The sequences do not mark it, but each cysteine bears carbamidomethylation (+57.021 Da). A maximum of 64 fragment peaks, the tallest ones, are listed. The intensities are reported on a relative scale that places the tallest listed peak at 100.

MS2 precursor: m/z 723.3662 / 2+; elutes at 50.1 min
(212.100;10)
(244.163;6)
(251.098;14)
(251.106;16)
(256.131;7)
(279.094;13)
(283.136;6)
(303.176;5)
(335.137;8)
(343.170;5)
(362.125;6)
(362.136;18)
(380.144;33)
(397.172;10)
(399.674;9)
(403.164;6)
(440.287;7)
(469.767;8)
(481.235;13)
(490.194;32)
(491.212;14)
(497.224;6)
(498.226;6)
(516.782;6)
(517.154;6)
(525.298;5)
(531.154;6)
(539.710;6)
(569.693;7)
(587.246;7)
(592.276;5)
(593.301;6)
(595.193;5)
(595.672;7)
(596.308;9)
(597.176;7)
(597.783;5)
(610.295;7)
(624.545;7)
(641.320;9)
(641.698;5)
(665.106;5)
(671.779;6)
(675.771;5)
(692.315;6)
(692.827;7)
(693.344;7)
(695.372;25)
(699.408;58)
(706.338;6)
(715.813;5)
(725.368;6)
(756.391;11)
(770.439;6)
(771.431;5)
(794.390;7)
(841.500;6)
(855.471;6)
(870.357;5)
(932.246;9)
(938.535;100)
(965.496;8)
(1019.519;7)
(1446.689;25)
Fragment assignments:
244.16 → y2
251.11 → a2
279.09 → b2
362.14 → b3-H2O
380.14 → b3
440.29 → y4
469.77 → y10(2+)
490.19 → b4-H2O
587.25 → b5-H2O
699.41 → y7
770.44 → y8
938.54 → y10
Leading candidate: DYTQPAASATPVPK
Reliability: confident
Monoisotopic mass: 1444.7198 Da
Explained intensity: 43%
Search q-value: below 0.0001
Protein: Cell polarity protein mod5 (mod5, O59740)

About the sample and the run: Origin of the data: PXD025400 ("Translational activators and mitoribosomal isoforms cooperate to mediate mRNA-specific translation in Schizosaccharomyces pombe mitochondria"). The analysed material came from Schizosaccharomyces pombe 927. Anti-cMyc immunoprecipitation from mitochondria (Mg2+), short SDS-PAGE migration, Coomassie staining, in-gel trypsin digestion; nanoElute C18 Aurora column 100 min gradient, timsTOF Pro PASEF DDA, m/z 100-1700. Sample details: material: mitochondria; extract: anti-cMyc immunoprecipitate. The peptides result from digestion with trypsin. Instrument used: timsTOF Pro.